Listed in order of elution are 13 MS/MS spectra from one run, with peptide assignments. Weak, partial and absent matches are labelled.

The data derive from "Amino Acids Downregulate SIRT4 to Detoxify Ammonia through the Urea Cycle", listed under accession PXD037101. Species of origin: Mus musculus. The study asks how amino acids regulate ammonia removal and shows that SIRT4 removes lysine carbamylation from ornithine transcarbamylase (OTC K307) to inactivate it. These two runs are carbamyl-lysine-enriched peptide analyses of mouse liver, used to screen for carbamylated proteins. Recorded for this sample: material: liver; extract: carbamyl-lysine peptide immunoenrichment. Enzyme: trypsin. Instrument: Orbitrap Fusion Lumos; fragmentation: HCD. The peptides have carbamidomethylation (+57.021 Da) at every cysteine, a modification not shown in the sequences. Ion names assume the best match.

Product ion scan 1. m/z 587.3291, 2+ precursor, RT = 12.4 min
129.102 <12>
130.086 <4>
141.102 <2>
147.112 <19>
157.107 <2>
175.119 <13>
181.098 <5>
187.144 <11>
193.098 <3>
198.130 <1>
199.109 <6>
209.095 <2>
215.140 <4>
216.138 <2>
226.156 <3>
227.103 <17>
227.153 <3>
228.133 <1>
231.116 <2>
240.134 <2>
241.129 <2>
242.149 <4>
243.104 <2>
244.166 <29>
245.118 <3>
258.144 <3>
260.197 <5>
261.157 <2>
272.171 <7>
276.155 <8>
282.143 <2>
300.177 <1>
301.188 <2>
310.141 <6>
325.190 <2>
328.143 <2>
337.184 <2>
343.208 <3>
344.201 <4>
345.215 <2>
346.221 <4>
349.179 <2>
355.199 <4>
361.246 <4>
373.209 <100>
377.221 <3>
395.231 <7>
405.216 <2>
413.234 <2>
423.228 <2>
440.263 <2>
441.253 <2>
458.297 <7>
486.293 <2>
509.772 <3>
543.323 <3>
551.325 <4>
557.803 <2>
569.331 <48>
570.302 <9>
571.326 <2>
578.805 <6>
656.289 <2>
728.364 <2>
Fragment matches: none made
Proposed peptide: unassigned

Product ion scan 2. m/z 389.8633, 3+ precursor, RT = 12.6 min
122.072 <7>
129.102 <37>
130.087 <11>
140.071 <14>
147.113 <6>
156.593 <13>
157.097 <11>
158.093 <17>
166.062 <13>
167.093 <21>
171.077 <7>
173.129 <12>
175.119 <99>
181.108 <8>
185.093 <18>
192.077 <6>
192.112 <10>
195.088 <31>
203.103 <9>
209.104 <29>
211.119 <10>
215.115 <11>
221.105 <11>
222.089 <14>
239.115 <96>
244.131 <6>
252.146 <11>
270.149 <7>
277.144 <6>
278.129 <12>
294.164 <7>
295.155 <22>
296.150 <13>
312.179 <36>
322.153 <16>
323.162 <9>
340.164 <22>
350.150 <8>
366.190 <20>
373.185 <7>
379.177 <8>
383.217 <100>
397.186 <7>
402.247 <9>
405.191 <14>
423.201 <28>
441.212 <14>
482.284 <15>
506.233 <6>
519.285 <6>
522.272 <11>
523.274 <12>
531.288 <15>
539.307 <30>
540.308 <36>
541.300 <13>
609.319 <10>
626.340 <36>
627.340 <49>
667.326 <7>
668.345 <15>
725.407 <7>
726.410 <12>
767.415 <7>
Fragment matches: none made
Proposed peptide: unassigned
A peptide near this m/z would explain some peaks: THTTVSGVAHR/3 at m/z 389.21, with y1 175.12, b2 239.12, y2 312.18, b3 340.16, y3 383.22, b4 441.21, y4 482.28, y5 539.31, y6 626.34, y7 725.41

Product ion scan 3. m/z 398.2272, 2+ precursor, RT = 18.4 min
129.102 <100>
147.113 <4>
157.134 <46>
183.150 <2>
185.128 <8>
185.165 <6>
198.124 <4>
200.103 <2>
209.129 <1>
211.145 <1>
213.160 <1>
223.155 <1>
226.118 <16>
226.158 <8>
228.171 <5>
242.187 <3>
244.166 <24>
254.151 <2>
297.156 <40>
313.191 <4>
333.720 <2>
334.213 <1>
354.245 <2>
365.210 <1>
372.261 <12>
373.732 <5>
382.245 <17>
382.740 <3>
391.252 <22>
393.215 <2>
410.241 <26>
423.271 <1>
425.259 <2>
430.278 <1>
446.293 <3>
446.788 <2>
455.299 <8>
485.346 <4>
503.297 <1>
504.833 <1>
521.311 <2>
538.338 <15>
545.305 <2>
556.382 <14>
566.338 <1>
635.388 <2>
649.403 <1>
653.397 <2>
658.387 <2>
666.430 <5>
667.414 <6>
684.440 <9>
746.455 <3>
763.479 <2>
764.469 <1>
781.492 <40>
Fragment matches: none made
Proposed peptide: unidentified

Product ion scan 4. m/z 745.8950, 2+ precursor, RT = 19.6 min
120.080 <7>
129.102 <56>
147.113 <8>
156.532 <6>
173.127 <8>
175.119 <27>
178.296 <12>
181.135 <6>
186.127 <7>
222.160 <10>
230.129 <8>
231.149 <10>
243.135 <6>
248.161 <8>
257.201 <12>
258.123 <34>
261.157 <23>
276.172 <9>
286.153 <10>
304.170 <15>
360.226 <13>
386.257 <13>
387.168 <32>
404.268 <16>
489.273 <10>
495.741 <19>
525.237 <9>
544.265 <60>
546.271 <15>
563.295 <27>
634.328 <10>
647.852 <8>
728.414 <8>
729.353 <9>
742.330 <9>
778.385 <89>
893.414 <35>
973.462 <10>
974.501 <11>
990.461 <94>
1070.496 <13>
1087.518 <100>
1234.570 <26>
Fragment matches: {"175.12": "y1", "563.30": "y5", "634.33": "y6", "778.39": "y8", "893.41": "y9", "990.46": "y10", "495.74": "y10++", "1087.52": "y11", "544.27": "y11++", "1234.57": "y12", "257.20": "b2", "404.27": "b3", "286.15": "y3-NH3", "546.27": "y5-NH3", "1070.50": "y11-NH3", "386.26": "b3-H2O", "276.17": "internal KF", "120.08": "imm F"}
Proposed peptide: KKFPPDGSAPYGAR
Match confidence: 99%
Next best: none close

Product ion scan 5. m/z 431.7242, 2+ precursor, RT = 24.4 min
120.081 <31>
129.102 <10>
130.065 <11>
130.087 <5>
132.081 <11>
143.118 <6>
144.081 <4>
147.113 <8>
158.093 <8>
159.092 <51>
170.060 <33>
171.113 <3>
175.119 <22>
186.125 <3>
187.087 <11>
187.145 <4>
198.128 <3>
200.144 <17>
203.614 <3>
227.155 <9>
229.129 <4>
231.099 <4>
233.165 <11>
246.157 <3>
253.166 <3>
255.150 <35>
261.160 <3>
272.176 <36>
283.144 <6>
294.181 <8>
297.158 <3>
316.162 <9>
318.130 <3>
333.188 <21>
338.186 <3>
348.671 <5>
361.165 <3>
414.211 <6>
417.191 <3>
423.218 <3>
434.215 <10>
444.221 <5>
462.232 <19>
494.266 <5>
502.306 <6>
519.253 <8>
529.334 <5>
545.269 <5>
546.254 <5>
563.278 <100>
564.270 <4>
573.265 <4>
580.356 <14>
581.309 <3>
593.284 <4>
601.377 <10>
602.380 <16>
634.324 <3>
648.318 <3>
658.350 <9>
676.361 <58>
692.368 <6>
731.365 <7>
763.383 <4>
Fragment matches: {"175.12": "y1", "246.16": "y2", "333.19": "y3", "462.23": "y4", "563.28": "y5", "676.36": "y6", "158.09": "y1-NH3", "229.13": "y2-NH3", "316.16": "y3-NH3", "444.22": "y4-H2O", "545.27": "y5-H2O", "546.25": "y5-NH3", "658.35": "y6-H2O", "272.18": "a2", "231.10": "internal TE", "318.13": "internal TES", "159.09": "imm W"}
Proposed peptide: WLTESAR
Match confidence: 99%
Next best: none close

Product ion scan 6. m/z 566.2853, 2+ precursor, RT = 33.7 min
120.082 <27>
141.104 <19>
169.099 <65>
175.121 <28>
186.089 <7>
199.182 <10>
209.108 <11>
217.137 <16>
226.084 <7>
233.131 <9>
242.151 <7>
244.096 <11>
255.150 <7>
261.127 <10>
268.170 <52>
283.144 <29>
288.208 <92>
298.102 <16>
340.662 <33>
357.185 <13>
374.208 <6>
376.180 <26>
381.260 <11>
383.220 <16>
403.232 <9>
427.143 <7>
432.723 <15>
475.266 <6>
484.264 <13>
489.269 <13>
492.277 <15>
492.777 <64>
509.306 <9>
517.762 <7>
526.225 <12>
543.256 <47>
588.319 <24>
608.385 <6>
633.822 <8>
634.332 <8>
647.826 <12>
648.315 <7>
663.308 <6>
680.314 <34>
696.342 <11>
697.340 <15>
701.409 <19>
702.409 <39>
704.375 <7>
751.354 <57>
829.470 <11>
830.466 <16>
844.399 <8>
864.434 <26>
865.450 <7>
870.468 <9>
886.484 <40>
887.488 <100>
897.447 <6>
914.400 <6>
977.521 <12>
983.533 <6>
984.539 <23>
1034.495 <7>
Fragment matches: none made
Proposed peptide: no peptide assigned

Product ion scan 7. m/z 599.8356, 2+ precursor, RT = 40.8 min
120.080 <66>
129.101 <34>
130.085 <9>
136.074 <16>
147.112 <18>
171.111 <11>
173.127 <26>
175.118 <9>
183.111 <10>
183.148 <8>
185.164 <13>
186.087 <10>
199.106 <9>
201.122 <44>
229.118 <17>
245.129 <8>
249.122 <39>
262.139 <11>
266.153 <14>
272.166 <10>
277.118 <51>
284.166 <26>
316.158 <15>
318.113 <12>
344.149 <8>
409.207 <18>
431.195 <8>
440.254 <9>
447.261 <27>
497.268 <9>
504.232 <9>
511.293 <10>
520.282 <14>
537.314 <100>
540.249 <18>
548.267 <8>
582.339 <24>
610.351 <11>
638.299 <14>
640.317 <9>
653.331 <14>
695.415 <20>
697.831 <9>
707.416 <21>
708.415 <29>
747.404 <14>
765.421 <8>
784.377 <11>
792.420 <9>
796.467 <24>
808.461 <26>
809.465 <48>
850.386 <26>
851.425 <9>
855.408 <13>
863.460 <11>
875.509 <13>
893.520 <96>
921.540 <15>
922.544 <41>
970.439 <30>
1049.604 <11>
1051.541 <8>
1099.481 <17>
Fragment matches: none made
Proposed peptide: unidentified

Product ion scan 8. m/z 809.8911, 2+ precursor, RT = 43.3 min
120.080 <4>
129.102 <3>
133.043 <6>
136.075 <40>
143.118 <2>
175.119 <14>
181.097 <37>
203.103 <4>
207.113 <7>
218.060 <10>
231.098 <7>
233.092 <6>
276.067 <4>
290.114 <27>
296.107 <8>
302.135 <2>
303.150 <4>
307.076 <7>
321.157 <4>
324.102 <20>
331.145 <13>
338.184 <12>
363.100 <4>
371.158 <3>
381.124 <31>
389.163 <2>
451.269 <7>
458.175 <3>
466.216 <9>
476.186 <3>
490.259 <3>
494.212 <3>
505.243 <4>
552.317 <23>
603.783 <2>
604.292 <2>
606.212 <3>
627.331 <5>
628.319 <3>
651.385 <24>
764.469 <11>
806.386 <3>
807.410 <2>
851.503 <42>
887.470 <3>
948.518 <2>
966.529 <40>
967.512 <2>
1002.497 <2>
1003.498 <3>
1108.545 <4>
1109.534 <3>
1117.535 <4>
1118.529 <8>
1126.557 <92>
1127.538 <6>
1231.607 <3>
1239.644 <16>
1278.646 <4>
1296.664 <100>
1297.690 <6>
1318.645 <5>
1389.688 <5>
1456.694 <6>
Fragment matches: {"175.12": "y1", "490.26": "y4", "627.33": "y5", "887.47": "y7", "1002.50": "y8", "1117.54": "y9", "231.10": "b2", "302.14": "b3", "389.16": "b4", "371.16": "b4-H2O", "203.10": "a2", "120.08": "imm F", "1003.50": "y8 M+1"}
Proposed peptide: TEASIDDFIHSVER
Match confidence: 90%
Next best: none close
Probably mixed in: YCGLCDSIVTIYR/2 at m/z 810.38, with b2 324.10, y2 338.18, b3 381.12, y3 451.27, y4 552.32, y5 651.39, y6 764.47, y7 851.50, y8 966.53, y9 1126.56, y10 1239.64, y11 1296.66, y12 1456.69

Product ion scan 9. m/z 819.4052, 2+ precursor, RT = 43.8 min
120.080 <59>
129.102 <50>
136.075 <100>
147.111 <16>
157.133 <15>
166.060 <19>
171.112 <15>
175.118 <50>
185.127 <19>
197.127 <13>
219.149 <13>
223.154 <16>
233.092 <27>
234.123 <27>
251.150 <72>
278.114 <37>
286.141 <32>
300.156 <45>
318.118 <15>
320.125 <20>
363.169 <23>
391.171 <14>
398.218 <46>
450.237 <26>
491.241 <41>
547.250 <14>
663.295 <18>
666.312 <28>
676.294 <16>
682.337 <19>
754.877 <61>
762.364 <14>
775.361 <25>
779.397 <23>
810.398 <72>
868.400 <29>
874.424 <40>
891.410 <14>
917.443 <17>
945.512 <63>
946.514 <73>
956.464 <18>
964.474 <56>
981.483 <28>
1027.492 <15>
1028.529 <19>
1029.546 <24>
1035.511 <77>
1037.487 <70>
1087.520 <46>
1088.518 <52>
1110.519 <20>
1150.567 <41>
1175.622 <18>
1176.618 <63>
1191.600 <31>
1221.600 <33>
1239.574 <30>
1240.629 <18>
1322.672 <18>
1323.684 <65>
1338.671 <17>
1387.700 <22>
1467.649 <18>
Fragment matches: {"175.12": "y1", "682.34": "y6", "868.40": "y8", "981.48": "y9", "491.24": "y9++", "1110.52": "y10", "1239.57": "y11", "754.88": "y13++", "956.46": "b8", "1027.49": "b9", "964.47": "y9-NH3", "547.25": "y10-NH3++", "810.40": "p-H2O++", "300.16": "internal ELG", "120.08": "imm F"}
Proposed peptide: ELREELGEAMSAFR
Match confidence: 99%
Next best: none close

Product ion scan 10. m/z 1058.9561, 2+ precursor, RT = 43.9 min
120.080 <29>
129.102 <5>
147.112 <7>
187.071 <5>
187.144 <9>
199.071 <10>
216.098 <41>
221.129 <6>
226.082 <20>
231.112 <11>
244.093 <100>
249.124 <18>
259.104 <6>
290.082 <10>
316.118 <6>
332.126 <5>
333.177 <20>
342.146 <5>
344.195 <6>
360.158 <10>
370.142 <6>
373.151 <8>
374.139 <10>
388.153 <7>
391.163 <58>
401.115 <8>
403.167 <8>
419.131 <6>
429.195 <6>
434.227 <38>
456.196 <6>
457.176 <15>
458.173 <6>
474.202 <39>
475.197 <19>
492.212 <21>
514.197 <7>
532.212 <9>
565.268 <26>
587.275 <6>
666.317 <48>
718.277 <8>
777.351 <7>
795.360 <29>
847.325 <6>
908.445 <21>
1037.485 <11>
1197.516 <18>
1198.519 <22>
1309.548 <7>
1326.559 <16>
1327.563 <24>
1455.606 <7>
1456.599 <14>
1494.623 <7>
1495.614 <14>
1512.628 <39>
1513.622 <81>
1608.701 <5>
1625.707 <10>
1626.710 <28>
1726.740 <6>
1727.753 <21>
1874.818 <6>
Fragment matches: {"147.11": "y1", "333.18": "y3", "434.23": "y4", "565.27": "y5", "666.32": "y6", "795.36": "y7", "908.45": "y8", "1037.49": "y9", "1197.52": "y10", "1326.56": "y11", "1455.61": "y12", "1512.63": "y13", "1625.71": "y14", "1726.74": "y15", "244.09": "b2", "391.16": "b3", "492.21": "b4", "129.10": "y1-H2O", "777.35": "y7-H2O", "1309.55": "y11-NH3", "1494.62": "y13-H2O", "1495.61": "y13-NH3", "1608.70": "y14-NH3", "226.08": "b2-H2O", "373.15": "b3-H2O", "374.14": "b3-NH3", "474.20": "b4-H2O", "216.10": "a2", "187.07": "internal GE", "221.13": "internal FT-CO", "231.11": "internal FT-H2O", "249.12": "internal FT", "290.08": "internal EC", "316.12": "internal GEE", "403.17": "internal CEL", "532.21": "internal ECEL", "120.08": "imm F", "1198.52": "y10 M+1", "1327.56": "y11 M+1"}
Proposed peptide: NEFTLGEECELETMTGEK
Match confidence: 99%
Next best: none close

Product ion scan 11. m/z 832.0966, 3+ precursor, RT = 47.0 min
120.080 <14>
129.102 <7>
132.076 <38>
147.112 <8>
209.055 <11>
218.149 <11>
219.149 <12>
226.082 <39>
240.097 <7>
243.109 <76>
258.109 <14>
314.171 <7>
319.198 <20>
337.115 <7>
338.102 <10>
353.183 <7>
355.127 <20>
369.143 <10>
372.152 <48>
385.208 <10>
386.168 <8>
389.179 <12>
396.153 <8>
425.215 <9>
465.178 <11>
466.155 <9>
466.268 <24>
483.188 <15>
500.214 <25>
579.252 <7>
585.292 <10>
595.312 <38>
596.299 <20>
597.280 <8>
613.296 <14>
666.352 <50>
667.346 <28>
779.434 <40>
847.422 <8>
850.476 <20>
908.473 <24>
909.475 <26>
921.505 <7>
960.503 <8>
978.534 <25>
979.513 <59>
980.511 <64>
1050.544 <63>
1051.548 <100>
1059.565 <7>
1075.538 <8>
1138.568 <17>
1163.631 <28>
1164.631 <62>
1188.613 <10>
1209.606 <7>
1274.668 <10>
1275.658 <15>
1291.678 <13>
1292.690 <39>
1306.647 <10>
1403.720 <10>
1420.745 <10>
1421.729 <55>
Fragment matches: {"425.22": "y3", "595.31": "y5", "666.35": "y6", "779.43": "y7", "850.48": "y8", "921.51": "y9", "978.53": "y10", "1138.57": "y11", "1209.61": "y12", "1306.65": "y13", "847.42": "b7", "960.50": "b8", "1059.57": "b9", "1188.61": "b10", "596.30": "y12-H2O++", "219.15": "a2", "120.08": "imm F"}
Proposed peptide: FVDDEKILVEPACGAALAAVYSR
Match confidence: 99%
Next best: none close
Probably mixed in: NQEQLAAELAEFTAK/2 at m/z 831.92, with y1 147.11, y2 218.15, b2 243.11, y3 319.20, b3 372.15, y4 466.27, b5 613.30, y8 908.47, y9 979.51, y10 1050.54, y11 1163.63, y12 1291.68

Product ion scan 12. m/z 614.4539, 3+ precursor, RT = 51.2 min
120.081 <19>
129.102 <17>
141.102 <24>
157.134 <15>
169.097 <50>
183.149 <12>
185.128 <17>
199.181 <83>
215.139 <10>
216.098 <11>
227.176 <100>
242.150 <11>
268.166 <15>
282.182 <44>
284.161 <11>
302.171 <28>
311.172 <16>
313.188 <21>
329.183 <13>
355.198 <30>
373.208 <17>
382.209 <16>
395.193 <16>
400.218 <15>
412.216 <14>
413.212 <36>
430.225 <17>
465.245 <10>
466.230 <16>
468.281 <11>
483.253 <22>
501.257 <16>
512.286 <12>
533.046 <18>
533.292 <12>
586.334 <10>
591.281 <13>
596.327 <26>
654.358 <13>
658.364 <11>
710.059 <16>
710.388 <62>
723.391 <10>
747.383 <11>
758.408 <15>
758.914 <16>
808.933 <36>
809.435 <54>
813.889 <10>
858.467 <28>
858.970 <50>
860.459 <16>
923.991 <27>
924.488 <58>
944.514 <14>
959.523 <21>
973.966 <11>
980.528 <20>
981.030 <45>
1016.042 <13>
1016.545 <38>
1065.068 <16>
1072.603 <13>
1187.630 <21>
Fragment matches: none made
Proposed peptide: none found

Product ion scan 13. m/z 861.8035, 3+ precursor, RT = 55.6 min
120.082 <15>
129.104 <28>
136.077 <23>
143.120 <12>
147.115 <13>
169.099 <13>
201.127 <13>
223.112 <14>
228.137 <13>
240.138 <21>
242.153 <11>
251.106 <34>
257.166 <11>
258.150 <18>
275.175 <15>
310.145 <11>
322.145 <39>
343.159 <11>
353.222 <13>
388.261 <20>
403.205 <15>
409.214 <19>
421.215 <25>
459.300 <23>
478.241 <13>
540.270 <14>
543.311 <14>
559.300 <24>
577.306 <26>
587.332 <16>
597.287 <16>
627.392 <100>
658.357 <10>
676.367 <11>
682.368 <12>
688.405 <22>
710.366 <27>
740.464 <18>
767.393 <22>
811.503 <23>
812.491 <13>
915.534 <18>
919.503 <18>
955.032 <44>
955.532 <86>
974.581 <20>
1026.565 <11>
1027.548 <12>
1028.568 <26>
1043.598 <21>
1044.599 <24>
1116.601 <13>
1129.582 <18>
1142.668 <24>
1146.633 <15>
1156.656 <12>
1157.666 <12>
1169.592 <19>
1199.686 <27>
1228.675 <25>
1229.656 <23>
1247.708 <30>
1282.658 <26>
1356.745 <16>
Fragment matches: {"147.12": "y1", "275.18": "y2", "388.26": "y3", "459.30": "y4", "688.41": "y6", "915.53": "y8", "1043.60": "y9", "658.36": "b6", "1129.58": "b11", "1228.68": "b12", "129.10": "y1-H2O", "257.17": "y2-H2O", "258.15": "y2-NH3", "1026.57": "y9-NH3", "955.03": "y18-NH3++", "1146.63": "b22-NH3++", "955.53": "y18-NH3++ M+1", "1044.60": "y9 M+1"}
Proposed peptide: TKEEVAGTLEAVQAIQNITQALQK
Match confidence: 90%
Next best: none close